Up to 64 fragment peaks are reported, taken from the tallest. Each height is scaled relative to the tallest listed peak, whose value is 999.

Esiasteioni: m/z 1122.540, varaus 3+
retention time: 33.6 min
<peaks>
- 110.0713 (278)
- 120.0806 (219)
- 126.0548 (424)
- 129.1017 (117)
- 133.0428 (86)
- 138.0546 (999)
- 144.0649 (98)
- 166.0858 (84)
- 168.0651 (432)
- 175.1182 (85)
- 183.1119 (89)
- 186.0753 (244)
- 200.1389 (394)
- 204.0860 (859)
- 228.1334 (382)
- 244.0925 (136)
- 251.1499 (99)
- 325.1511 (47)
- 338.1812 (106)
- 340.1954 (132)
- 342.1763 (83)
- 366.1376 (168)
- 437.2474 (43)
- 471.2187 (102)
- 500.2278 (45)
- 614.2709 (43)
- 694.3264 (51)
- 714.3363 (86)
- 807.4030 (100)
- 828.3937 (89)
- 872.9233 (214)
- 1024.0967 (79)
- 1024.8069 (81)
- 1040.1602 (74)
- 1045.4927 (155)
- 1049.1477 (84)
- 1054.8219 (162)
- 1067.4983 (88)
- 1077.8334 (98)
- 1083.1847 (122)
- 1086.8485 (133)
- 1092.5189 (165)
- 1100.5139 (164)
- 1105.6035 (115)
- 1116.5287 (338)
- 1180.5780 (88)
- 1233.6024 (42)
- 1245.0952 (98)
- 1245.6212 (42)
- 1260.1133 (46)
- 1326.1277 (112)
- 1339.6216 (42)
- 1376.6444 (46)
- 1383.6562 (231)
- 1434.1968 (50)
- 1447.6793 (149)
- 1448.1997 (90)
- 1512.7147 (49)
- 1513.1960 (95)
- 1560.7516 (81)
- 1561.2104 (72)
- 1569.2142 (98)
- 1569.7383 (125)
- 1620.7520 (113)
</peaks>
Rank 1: NLNEKDYELLC(cam)LDGTRKPVEEYANC(cam)HLA with an M+1 precursor
How sure: fairly high
Matched intensity: 32%
Bonds covered: 9 of 27
From protein: Serotransferrin (TF, P02787)
Residues the ladder does not order: N1-L2, Y7-D13, G14-A23, H26-A28
Annotated peaks: 200.1389 a(2), 228.1334 b(2), 1116.5287 precursor-NH3+++, 110.0713 imm. H, 1383.6562 y(23)++, 872.9233 y(15)++, 1447.6793 y(24)++, 340.1954 y(3), 1569.7383 y(13)-NH3, 1620.7520 b(13), 1326.1277 y(22)++, 471.2187 b(4), 1569.2142 y(26)++, 1513.1960 b(25)++, 133.0428 imm. C(cam), 714.3363 b(6), 342.1763 b(3), 325.1511 b(3)-NH3, 500.2278 y(4), 614.2709 y(5)

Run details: The sample originates from Homo sapiens. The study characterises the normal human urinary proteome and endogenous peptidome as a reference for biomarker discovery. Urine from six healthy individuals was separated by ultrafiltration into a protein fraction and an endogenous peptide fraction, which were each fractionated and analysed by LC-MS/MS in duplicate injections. Conditions of this sample: material: urine; clinical group: healthy; extract: protein fraction (ultrafiltration retentate, digested); fraction: fraction 7-9; method: LC-MS/MS, Q Exactive. The technique used to fragment the peptides was HCD.